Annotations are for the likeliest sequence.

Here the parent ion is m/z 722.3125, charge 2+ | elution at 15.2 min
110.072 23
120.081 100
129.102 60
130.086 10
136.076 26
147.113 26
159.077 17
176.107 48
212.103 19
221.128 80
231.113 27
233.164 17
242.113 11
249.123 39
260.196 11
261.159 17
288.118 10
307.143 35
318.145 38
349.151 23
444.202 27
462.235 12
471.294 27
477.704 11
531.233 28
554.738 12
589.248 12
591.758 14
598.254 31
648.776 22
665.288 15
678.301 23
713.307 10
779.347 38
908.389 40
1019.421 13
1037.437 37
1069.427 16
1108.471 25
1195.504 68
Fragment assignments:
147.113  y1
307.143  y2
444.202  y3
531.233  y4
678.301  y5
779.347  y6
908.389  y7
1037.437  y8
1108.471  y9
554.738  y9^2
1195.504  y10
598.254  y10^2
648.776  y11^2
249.123  b2
129.102  y1-18
130.086  y1-17
1019.421  y8-18
589.248  y10-18^2
231.113  b2-18
318.145  b3-18
221.128  a2
713.307  precursor-18^2
159.077  int(SA)
288.118  int(SAE)
110.072  imm H
120.081  imm F
Peptide matches:
- FTSAEETFSHC[Carbamidomethyl]K (confidence 0.99)
Modified residues: carbamidomethylation on C11; Chemical formula: C62H90N16O22S; Monoisotopic mass: 1442.6136 Da; Mass error: -2.2 ppm; Intensity explained: 76%; Bond coverage: 11 of 11; Source protein: Protein arginine N-methyltransferase 3 (PRMT3, O60678); Residues: 57-68; Taxon: Homo sapiens; Stretches of unproven order: none

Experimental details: The biological material was derived from Homo sapiens. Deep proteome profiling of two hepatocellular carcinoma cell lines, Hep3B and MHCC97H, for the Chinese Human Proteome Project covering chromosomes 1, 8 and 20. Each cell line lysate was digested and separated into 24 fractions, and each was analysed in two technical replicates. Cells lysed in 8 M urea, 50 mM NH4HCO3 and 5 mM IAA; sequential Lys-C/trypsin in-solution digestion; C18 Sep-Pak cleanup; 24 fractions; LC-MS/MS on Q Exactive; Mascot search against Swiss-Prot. Conditions of this sample: run type: fraction series; strain: Hep3B; material: cells; health: hepatocellular carcinoma; method: Q Exactive, data-dependent LC-MS/MS; fraction: fraction 24. The fragmentation method was HCD.